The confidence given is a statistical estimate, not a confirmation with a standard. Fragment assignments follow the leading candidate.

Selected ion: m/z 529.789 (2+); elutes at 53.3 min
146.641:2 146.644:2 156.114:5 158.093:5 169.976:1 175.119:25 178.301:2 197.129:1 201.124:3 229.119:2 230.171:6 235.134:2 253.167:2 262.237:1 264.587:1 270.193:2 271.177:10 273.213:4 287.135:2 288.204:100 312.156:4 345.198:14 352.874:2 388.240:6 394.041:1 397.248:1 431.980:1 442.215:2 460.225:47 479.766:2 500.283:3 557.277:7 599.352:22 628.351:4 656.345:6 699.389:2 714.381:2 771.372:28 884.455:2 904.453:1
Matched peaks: y(2) 288.204, b(2) 460.225, b(5) 771.372, y(1) 175.119, y(5) 599.352, b(1) 345.198, y(2)-NH3 271.177, b(3) 557.277, b(4) 656.345, intact tag 230.171, y(1)-NH3 158.093, int DPV 312.156, a(4) 628.351, int DL-CO 201.124, y(6) 714.381, b(2)-H2O 442.215, int DL 229.119, b(6) 884.455, y(2)-H2O 270.193, int PV 197.129
Ranking: {"[TMT6plex]-DDPVDLR": "99%"}
Formula: C42[13C]4H76N11[15N]O16 | Calculated monoisotopic mass: 1057.5607 Da | Share of listed intensity explained: 87% | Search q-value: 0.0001 | Protein: Thyroid hormone receptor-associated protein 3 (Thrap3, Q569Z6) | Location: 709-715 | Stretches of unproven order: none

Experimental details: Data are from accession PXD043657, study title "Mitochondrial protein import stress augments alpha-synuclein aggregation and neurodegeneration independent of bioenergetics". The material is from Mus musculus. Sample conditions: material: spinal cord, Triton X-100 insoluble fraction; extract: 0.5% Triton X-100 insoluble fraction. The sample was digested using trypsin. Measurements were performed with Orbitrap Fusion Lumos as the instrument.